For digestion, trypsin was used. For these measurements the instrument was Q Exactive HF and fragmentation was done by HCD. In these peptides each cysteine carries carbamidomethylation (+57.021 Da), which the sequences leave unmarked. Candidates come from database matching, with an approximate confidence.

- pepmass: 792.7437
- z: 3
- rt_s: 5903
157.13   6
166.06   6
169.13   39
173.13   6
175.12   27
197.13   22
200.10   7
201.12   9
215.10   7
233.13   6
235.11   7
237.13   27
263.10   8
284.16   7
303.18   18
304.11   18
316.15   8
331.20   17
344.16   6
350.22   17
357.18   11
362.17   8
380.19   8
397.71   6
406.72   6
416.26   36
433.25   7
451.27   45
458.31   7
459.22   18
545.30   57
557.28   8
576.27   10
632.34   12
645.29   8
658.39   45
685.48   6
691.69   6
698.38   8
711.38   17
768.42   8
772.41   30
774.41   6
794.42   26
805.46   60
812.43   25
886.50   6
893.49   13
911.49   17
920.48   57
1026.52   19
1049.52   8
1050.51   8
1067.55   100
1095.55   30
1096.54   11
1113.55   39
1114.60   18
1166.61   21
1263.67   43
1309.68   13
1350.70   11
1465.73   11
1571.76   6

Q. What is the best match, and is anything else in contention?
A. VHLTPYTVDSPVFDFLELQR
Match probability: 99%

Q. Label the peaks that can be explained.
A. 169.13 internal-PV-CO, 173.13 internal-TV-CO, 175.12 y1, 197.13 internal-PV, 201.12 internal-TV, 215.10 internal-VD, 235.11 internal-FD-CO, 237.13 b2, 263.10 internal-FD, 284.16 internal-SPV, 303.18 y2, 316.15 internal-TVD, 350.22 b3, 397.71 b7-H2O²⁺, 406.72 b7²⁺, 416.26 y3, 433.25 b4-H2O, 451.27 b4, 459.22 internal-PVFD, 545.30 y4, 557.28 b10²⁺, 576.27 internal-PYTVD, 632.34 y10²⁺, 658.39 y5, 711.38 b6, 794.42 b7-H2O, 805.46 y6, 812.43 b7, 893.49 b8-H2O, 911.49 b8, 920.48 y7, 1026.52 b9, 1067.55 y8, 1095.55 b10-H2O, 1113.55 b10, 1166.61 y9, 1263.67 y10, 1309.68 b12, 1350.70 y11, 1465.73 y12, 1571.76 b14